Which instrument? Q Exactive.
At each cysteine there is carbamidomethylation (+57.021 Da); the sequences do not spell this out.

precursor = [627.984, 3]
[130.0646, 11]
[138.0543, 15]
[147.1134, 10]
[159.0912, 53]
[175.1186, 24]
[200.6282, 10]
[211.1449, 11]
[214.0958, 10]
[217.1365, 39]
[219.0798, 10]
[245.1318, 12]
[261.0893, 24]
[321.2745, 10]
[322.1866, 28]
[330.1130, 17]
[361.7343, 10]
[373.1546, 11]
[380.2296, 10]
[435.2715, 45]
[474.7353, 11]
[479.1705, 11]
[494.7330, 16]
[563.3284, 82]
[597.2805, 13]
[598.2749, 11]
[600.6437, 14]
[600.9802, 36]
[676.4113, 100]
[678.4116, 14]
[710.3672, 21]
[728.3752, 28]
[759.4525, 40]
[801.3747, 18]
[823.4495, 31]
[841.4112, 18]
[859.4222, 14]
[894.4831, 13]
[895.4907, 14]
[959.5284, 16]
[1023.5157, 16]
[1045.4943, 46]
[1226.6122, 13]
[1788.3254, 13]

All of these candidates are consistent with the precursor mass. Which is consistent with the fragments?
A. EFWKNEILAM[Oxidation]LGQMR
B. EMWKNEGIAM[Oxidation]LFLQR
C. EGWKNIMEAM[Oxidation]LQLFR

C
b and y ions matched to peaks: 2 for A, 7 for B and 12 for C.

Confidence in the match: 99%
Peak identities: 175.1186 is y1 +R | 322.1866 is y2 +F | 435.2715 is y3 +L | 563.3284 is y4 +Q | 676.4113 is y5 +L | 823.4495 is y6 +M[Oxidation] | 894.4831 is y7 +A | 1023.5157 is y8 +E | 373.1546 is b3 +EGW | 728.3752 is b6 +KNI | 859.4222 is b7 +M | 494.7330 is b8²⁺ +E | 759.4525 is y6-CH4SO | 959.5284 is y8-CH4SO | 597.2805 is b5-H2O | 710.3672 is b6-H2O | 841.4112 is b7-H2O | 217.1365 is internal IM-CO | 219.0798 is internal AM[Oxidation] | 245.1318 is internal IM | 261.0893 is internal ME | 159.0912 is immonium W | 895.4907 is y7 13C